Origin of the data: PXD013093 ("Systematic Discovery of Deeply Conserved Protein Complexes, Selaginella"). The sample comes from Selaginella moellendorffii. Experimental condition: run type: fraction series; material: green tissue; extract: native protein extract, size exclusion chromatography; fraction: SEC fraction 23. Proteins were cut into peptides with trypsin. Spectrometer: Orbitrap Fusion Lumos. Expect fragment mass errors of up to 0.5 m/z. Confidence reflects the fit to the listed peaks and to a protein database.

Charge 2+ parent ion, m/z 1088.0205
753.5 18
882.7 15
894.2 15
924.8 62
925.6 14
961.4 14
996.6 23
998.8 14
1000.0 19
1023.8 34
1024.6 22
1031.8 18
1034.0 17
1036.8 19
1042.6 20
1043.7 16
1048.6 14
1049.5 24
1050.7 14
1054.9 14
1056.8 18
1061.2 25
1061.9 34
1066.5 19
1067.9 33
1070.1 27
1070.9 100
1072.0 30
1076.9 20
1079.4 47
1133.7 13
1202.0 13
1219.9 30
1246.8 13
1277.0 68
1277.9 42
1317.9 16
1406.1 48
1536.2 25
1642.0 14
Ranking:
1. QQQQQEEGPVVYEDASLAR (0.90)
PTMs: none; Elemental formula: C91H143N27O35; Calculated monoisotopic mass: 2174.0240 Da; Error: +1.1 ppm; Intensity explained: 42%; Species: Selaginella moellendorffii; Residues the ladder does not order: Q1-E6, P9-V10, Y12-R19
Assignments: b6-17 (753.5), b7-17 (882.7), y8 (924.8), y8 13C (925.6), y9 (1023.8), y9 13C (1024.6), b9-17 (1036.8), prec-18^2 (1079.4), y11 (1219.9), y12 (1277.0), y12 13C (1277.9), y13 (1406.1), b14-17 (1642.0)